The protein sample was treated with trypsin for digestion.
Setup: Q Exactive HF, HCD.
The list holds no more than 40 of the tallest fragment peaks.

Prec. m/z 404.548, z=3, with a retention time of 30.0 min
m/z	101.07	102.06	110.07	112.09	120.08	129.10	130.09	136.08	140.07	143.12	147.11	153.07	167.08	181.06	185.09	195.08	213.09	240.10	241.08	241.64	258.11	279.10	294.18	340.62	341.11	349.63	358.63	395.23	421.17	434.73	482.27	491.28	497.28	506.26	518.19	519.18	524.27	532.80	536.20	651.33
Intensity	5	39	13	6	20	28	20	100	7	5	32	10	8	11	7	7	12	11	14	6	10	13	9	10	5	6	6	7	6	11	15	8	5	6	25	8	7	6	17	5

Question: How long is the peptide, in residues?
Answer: 10 residues in total.

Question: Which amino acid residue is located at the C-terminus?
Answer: That is lysine (K).

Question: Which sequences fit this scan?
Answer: ETLRSTETFK [99%]

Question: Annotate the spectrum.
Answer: 102.06: a1; 147.11: y1; 129.10: y1-H2O; 130.09: y1-NH3; 120.08: immonium F; 482.27: b4-H2O; 213.09: b2-H2O; 434.73: y7(2+); 294.18: y2; 491.28: y8(2+); 395.23: y3; 524.27: y4; 241.64: b4-H2O(2+); 532.80: y9-H2O(2+); 112.09: immonium R-NH3; 506.26: y4-H2O

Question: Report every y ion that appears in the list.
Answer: y1, y2, y3, y4, y7 and y8.

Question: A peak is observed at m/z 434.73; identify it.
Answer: The ion at m/z 434.73 is y7(2+), corresponding to the last 7 residues (RSTETFK), charge 2+.

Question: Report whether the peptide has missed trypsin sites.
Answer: missed=1; after R4.

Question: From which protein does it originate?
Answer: Cilia- and flagella-associated protein 418 (Cfap418, Q3UJP5), residues 50 to 59.